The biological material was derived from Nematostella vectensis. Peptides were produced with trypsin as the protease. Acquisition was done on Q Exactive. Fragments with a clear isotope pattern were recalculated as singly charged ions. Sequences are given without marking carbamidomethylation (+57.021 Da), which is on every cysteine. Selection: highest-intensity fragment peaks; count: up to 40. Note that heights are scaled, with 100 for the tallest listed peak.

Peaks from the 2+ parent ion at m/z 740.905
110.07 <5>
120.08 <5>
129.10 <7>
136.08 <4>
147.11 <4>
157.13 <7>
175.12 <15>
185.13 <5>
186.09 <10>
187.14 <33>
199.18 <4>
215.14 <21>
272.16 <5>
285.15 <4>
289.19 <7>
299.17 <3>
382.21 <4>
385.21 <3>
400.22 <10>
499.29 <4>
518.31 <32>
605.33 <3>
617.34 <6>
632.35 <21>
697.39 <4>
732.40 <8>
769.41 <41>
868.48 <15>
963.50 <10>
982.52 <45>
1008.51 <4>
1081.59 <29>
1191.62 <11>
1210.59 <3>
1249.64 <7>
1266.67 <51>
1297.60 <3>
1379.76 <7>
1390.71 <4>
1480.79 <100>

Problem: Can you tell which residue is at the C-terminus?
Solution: It is arginine (R).

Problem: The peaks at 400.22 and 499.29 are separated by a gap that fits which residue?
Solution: Gap 99.07: valine (V), residue mass 99.07.

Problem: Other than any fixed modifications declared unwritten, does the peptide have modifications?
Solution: The answer is no.

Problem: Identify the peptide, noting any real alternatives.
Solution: TLGQVNVHNPFVR
Match probability: 99%

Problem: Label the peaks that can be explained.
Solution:
110.07 → H immonium
120.08 → F immonium
175.12 → y1
186.09 → GQ internal
187.14 → a2
215.14 → b2
272.16 → b3
285.15 → GQV internal
299.17 → LGQ internal
382.21 → b4-H2O
385.21 → y6^2
400.22 → b4
499.29 → b5
518.31 → y4
605.33 → y10^2
632.35 → y5
769.41 → y6
868.48 → y7
963.50 → b9
982.52 → y8
1081.59 → y9
1249.64 → y11-NH3
1266.67 → y11
1379.76 → y12
1480.79 → parent